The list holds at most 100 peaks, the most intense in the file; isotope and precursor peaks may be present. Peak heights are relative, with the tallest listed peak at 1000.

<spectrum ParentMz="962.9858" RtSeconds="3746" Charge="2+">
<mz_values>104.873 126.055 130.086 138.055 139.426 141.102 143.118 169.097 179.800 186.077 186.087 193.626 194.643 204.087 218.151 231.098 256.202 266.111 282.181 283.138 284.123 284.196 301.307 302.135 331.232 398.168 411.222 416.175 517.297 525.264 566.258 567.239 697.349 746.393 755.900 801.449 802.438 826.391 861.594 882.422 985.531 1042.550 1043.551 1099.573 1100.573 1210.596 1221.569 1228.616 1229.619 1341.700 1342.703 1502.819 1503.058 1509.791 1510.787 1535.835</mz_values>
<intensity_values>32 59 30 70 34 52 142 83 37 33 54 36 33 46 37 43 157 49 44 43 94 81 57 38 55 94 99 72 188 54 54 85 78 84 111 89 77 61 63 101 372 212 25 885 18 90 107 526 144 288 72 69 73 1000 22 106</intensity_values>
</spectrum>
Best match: ETANPALEGGPSGGGIGELAK
Match confidence: 99%
Modifications: none
Formula: C81H133N23O31
Mass error: +1.7 ppm
Explained intensity: 77%
Backbone bonds with an ion: 12 of 20
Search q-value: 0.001
Species: Apis mellifera
Observed mass: 1923.957 Da
Residues the ladder does not order: E1-T2, P5-A6, P11-S12, G13-I16, G17-E18, A20-K21
Peak annotations:
218.151 → y2
331.232 → y3
517.297 → y5
801.449 → y9
985.531 → y11
1042.550 → y12
1099.573 → y13
1228.616 → y14
1341.700 → y15
1509.791 → y17
231.098 → b2
302.135 → b3
416.175 → b4
697.349 → b7
826.391 → b8
130.086 → y1-NH3
1210.596 → y14-H2O
746.393 → y17-H2O^2+
284.123 → b3-H2O
398.168 → b4-H2O
566.258 → b6-H2O
567.239 → b6-NH3
141.102 → internal PA-CO
169.097 → internal PA
186.087 → internal AN
282.181 → internal PAL
283.138 → internal ANP
411.222 → internal PALE
525.264 → internal PALEGG
1043.551 → y12 13C
1100.573 → y13 13C
1229.619 → y14 13C
1342.703 → y15 13C
1510.787 → y17 13C

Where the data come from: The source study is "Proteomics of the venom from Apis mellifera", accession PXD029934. The sample is from Apis mellifera. Sample details: material: crude venom. Proteolysis was carried out with trypsin. Acquisition instrument: Q Exactive HF-X.